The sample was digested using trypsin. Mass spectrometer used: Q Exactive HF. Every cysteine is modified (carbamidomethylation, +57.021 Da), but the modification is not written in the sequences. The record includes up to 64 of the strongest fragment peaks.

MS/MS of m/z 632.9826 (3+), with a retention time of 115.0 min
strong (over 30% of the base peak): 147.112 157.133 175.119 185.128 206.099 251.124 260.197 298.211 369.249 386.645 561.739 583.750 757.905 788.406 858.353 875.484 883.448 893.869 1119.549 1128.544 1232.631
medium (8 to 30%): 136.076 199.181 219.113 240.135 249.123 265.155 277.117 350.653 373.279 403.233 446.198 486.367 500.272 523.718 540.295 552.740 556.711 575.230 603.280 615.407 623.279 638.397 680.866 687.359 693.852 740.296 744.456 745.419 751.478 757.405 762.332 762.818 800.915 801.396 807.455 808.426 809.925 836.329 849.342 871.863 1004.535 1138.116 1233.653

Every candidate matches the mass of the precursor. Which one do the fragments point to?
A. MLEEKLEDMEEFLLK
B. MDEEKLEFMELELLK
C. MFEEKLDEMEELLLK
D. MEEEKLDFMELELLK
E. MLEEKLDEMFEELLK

Choice C, MFEEKLDEMEELLLK. b and y ions that find a matching peak: 5 for A, 8 for B, 14 for C, 8 for D and 5 for E.

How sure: 99%
Matched peaks: 147.11 [y1], 251.12 [a2], 260.20 [y2], 373.28 [y3], 486.37 [y4], 500.27 [int. EEKL], 615.41 [y5], 680.87 [y11++], 744.46 [y6], 762.82 [b12++], 800.92 [y13-H2O++], 801.40 [y13-NH3++], 809.93 [y13++], 875.48 [y7], 883.45 [y14++], 1004.54 [y8], 1119.55 [y9], 1232.63 [y10]